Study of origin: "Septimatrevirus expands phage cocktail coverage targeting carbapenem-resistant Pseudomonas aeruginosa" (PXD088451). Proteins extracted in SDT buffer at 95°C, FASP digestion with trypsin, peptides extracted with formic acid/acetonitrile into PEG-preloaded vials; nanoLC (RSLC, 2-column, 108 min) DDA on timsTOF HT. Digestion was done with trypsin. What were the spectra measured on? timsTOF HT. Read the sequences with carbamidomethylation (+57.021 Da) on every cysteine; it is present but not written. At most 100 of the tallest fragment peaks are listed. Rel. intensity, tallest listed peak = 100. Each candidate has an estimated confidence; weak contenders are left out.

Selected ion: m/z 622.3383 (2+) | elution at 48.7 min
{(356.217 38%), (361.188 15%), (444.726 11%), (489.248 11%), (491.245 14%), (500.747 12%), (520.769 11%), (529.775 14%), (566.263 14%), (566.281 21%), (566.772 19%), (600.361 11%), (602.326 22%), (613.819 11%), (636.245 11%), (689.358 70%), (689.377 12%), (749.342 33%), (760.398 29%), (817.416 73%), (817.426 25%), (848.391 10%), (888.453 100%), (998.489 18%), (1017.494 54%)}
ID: LLEAGASLQDAR
Confidence: firm, 99%
Modified residues: none
Calculated mass: 1242.6568 Da
Precursor mass error: +4.2 ppm
Explained intensity: 68%
Cleavages seen: 8 of 11
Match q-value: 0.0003
Precursor neutral mass: 1242.662 Da
Fragment annotation: y3 361.188, y4 489.248, y5 602.326, y6 689.358, y7 760.398, y8 817.416, y9 888.453, y9 2+ 444.726, y10 1017.494, b3 356.217, y10-NH3 2+ 500.747, precursor-NH3 2+ 613.819